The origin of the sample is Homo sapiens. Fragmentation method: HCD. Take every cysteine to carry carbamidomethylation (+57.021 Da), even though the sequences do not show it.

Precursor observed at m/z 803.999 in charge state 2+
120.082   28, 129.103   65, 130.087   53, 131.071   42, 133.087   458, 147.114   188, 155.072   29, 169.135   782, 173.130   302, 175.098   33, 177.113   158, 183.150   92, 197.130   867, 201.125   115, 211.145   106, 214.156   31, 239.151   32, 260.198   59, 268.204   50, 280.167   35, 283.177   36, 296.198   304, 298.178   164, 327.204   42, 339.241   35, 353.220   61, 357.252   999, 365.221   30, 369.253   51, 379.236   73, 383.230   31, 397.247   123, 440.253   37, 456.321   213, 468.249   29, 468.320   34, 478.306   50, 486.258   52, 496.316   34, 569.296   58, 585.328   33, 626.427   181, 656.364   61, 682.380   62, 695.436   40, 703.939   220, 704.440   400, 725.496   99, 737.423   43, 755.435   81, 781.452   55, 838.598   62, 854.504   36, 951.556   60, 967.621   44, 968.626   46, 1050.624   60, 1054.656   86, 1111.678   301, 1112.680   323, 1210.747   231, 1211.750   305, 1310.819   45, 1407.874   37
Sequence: SLPVVGSQ[+0.9840]LVGLVPLK [99%]
PTMs: deamidation on Q8; Chemical formula: C75H131N17O21; Monoisotopic mass: 1605.9705 Da; Species: Homo sapiens
Interpreted peaks: 129.10 is y1-H2O, 130.09 is y1-NH3, 147.11 is y1, 169.14 is PV-CO internal, 173.13 is a2, 183.15 is LP-CO internal, 197.13 is PV internal, 201.13 is b2, 211.15 is LP internal, 260.20 is y2, 280.17 is b3-H2O, 296.20 is PVV internal, 298.18 is b3, 339.24 is y3-H2O, 353.22 is PVVG internal, 357.25 is y3, 369.25 is a4, 379.24 is b4-H2O, 397.25 is b4, 440.25 is PVVGS internal, 456.32 is y4, 468.32 is a5, 478.31 is b5-H2O, 496.32 is b5, 569.30 is PVVGSQ[+0.9840] internal, 626.43 is y6, 703.94 is y14^2, 725.50 is y7, 967.62 is y9, 968.63 is y9+i, 1054.66 is y10, 1111.68 is y11, 1112.68 is y11+i, 1210.75 is y12, 1211.75 is y12+i